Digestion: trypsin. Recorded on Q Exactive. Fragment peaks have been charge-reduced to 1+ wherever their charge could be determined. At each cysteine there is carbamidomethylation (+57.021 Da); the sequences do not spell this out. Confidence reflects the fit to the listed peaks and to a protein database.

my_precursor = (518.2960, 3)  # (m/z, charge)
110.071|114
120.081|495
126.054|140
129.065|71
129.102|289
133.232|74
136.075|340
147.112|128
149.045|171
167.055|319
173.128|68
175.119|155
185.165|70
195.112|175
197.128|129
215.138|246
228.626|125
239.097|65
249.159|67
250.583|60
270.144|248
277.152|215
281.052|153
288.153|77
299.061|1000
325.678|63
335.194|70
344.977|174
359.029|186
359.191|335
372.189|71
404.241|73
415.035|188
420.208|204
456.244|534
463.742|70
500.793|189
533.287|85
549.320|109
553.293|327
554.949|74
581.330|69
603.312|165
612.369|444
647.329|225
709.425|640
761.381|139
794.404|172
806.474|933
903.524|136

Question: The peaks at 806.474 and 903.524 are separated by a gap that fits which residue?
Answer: The separation is 97.050, consistent with proline (P) at residue mass 97.053.

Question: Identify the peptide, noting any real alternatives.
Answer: SSIAPPPPPPPPVTAK
Certainty: 99%

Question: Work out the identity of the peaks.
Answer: 129.10 y1-H2O+; 147.11 y1+; 249.16 y5-H2O++; 270.14 b3-H2O+; 288.15 b3+; 359.19 b4+; 456.24 b5+; 500.79 y10++; 549.32 y11++; 553.29 b6+; 612.37 y6+; 709.43 y7+; 806.47 y8+; 903.52 y9+

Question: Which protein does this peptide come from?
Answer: Dihydrolipoyllysine-residue acetyltransferase component 4 of pyruvate dehydrogenase complex, chloroplastic (LTA2, Q9SQI8), residues 231 to 246; it is shared, with other genes numbering 2.

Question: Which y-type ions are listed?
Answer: y1, y6, y7, y8, y9, y10 and y11.

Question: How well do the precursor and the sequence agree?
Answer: The mass error is +0.1 ppm, as the calculated m/z is 518.2960.

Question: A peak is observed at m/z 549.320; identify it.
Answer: m/z 549.320 corresponds to y11++, i.e. the last 11 residues (PPPPPPPVTAK), charge 2+.